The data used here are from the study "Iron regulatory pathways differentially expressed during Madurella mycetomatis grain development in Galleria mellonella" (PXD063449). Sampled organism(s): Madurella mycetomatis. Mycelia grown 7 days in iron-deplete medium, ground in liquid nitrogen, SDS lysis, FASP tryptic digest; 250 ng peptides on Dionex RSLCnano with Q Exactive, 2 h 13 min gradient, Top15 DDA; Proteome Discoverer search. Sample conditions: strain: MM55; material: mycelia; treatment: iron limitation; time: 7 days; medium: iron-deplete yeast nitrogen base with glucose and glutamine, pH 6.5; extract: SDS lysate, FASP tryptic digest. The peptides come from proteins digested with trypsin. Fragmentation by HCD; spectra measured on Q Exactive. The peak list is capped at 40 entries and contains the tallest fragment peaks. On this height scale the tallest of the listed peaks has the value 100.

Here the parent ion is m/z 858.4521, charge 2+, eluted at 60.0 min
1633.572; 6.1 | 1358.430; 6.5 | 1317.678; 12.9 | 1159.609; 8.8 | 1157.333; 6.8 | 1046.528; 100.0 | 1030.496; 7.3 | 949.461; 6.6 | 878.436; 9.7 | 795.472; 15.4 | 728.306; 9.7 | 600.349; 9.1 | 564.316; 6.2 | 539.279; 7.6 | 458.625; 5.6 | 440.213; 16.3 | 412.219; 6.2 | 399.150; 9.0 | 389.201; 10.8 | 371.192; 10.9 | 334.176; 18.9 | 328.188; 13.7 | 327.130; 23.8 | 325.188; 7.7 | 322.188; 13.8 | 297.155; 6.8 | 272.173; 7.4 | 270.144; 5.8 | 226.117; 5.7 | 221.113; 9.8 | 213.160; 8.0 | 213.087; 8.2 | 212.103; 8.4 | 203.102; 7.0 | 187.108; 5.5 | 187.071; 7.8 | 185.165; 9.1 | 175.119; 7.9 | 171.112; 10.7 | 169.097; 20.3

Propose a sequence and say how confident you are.
LVDAGTLPAGAGELEFR - 99%

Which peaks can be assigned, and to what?
169.097 [int. PA] | 175.119 [y1] | 185.165 [a2] | 187.071 [int. DA] | 213.160 [b2] | 226.117 [int. PAG] | 297.155 [int. PAGA] | 322.188 [y2] | 328.188 [b3] | 371.192 [int. AGEL] | 539.279 [b6-H2O] | 564.316 [y4] | 878.436 [y8] | 1046.528 [y10] | 1159.609 [y11] | 1317.678 [y13]

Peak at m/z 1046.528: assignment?
Identity of m/z 1046.528: y10 - the last 10 residues (PAGAGELEFR), charge 1+.

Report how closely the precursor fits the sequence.
m/z (calc) = 858.4518; error = +0.4 ppm.

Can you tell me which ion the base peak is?
m/z 1046.528 is y10: the last 10 residues (PAGAGELEFR), charge 1+.

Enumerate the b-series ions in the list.
b2 and b3.